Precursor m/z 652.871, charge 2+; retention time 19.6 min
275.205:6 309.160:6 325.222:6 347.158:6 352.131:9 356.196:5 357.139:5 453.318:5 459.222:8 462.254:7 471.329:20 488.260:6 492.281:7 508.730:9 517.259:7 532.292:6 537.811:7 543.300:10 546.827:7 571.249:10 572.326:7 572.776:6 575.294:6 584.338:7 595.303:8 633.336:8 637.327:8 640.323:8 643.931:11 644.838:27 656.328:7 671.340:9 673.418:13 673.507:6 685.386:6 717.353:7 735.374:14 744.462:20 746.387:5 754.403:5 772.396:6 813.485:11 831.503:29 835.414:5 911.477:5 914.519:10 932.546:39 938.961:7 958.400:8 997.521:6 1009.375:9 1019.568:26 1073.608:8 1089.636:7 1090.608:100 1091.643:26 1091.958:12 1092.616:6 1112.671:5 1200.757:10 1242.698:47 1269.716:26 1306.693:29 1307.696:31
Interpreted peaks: {"y2+": 275.205, "y4+": 471.329, "y6+": 673.418, "y7+": 744.462, "y8+": 831.503, "y9+": 932.546, "y10+": 1019.568, "y11+": 1090.608, "y4-H2O+": 453.318, "y8-H2O+": 813.485, "y9-H2O+": 914.519, "PVK internal": 325.222, "ASTS internal": 347.158}
First choice: TIASTSATTPVKK
Estimated confidence: secure
Modifications: none | Chemical formula: C56H101N15O20 | Monoisotopic mass: 1303.7347 Da | Explained intensity: 36% | Bond coverage: 8 of 12 | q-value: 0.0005 | Protein match: Sciellin (SCEL, O95171) | Protein positions: 146-158 | Measured neutral mass: 1303.727 Da | Termini: one end was not made by the enzyme

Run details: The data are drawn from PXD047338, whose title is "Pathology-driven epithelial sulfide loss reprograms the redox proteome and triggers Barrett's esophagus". The biological source of the sample is Homo sapiens. Experimental condition: material: esophageal biopsy. The proteins had been digested by trypsin. The experiment used timsTOF Pro 2 as its mass spectrometer.